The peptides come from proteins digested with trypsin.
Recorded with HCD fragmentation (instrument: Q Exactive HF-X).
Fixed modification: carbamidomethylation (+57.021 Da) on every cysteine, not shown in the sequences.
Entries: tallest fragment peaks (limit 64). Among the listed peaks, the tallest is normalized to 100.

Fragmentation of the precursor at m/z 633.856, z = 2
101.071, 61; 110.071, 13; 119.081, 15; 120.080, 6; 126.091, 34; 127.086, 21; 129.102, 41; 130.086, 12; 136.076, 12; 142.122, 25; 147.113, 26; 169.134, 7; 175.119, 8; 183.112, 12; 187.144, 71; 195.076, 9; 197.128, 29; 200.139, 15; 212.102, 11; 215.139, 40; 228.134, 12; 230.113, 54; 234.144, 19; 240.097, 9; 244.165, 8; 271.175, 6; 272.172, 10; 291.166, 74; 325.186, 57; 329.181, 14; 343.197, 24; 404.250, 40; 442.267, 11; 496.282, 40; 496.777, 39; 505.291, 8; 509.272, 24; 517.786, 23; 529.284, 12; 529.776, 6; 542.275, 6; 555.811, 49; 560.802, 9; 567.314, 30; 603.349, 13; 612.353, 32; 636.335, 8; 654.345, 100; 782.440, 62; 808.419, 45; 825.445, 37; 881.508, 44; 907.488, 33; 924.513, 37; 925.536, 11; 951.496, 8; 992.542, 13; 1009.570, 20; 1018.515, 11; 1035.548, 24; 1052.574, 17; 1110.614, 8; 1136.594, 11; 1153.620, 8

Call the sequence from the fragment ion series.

Precursor neutral mass is 1265.697 Da (m/z 633.856, charge state 2+).

We read the y series from the C-terminus, starting from water plus a proton (19.018):
y1 147.113: +128.095 = K
y2 234.144: +87.031 = S
y3 291.166: +57.022 = G
y4 404.250: +113.084 = L/I
y5 567.314: +163.064 = Y
y6 654.345: +87.031 = S
y7 825.445: +171.100 = K(+43.01)
y8 924.513: +99.068 = V
y9 1052.574: +128.061 = Q
y10 1153.620: +101.046 = T
MH+ exceeds the last y ion by 113.08, corresponding to L/I

The b ladder begins at 1.007 (a proton) and is read from the N-terminus:
b2 215.139: +214.132 = maybe L/I + T; order not shown
b3 343.197: +128.058 = Q
b4 442.267: +99.070 = V

The match is the peptide ITQVK[Carbamyl]SYIGSK. Its calculated mass is 1265.698 Da. Note that the steps do not separate L from I.

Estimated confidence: 90%
Matched peaks:
imm Q 101.071
y1-18 129.102
y1-17 130.086
imm Y 136.076
y1 147.113
a2 187.144
b2-18 197.128
int. QV-28 200.139
int. TQ-18 212.102
b2 215.139
int. QV 228.134
int. TQ 230.113
y2 234.144
int. VK[Carbamyl] 271.175
y3 291.166
b3-18 325.186
int. TQV 329.181
b3 343.197
y4 404.250
b4 442.267
y9-18(2+) 517.786
b10(2+) 560.802
y5 567.314
y6-18 636.335
y6 654.345
y7-17 808.419
y7 825.445
y8-17 907.488
y8 924.513
y9-17 1035.548
y9 1052.574
y10-17 1136.594
y10 1153.620